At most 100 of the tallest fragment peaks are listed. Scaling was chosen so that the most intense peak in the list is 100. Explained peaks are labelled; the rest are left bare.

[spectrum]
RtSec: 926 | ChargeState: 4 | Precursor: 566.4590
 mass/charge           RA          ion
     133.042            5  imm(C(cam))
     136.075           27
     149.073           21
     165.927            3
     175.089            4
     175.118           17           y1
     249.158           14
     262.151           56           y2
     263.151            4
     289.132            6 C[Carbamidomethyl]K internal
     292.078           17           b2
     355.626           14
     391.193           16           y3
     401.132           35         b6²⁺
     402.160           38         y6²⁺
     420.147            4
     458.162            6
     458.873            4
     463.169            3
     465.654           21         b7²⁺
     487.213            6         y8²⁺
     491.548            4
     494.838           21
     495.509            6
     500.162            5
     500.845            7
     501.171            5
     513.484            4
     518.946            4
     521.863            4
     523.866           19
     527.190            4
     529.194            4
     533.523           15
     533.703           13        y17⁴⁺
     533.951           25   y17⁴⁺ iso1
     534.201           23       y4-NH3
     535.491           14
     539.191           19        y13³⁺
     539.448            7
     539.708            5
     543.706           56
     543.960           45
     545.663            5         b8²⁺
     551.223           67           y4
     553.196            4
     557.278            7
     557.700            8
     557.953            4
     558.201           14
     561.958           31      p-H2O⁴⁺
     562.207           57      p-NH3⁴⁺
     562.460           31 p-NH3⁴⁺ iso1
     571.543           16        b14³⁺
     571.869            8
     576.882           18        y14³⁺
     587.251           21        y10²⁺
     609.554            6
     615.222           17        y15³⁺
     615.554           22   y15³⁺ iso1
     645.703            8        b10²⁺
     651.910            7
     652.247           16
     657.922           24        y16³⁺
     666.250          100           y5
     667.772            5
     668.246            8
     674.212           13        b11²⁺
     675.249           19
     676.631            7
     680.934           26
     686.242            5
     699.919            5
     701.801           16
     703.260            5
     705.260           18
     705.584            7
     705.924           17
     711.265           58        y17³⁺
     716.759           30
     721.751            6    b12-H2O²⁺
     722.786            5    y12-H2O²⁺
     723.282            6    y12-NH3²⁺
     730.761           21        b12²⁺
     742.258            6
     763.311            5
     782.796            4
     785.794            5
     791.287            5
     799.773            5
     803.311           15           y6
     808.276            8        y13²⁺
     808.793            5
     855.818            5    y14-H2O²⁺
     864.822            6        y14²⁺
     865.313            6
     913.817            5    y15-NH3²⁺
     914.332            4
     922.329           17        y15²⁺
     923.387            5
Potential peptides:
  MC[Carbamidomethyl]KDLDEC[Carbamidomethyl]AEGLHDC[Carbamidomethyl]ESR, carrying a calcium ion in place of two protons (+37.947 Da) at an undetermined site - 0.90
Protein match: Fibrillin-2 (FBN2, P35556) | Protein positions: 2291-2308 | Protein's organism: Homo sapiens

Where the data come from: The sample derives from Homo sapiens. Sample details: strain: HEK293T; material: recombinant protein purified from conditioned medium; genotype: wild type; protein: FBN2 C-terminal fragment. Proteolytic enzyme: trypsin. Fragmentation was carried out by HCD, with Q Exactive as the instrument.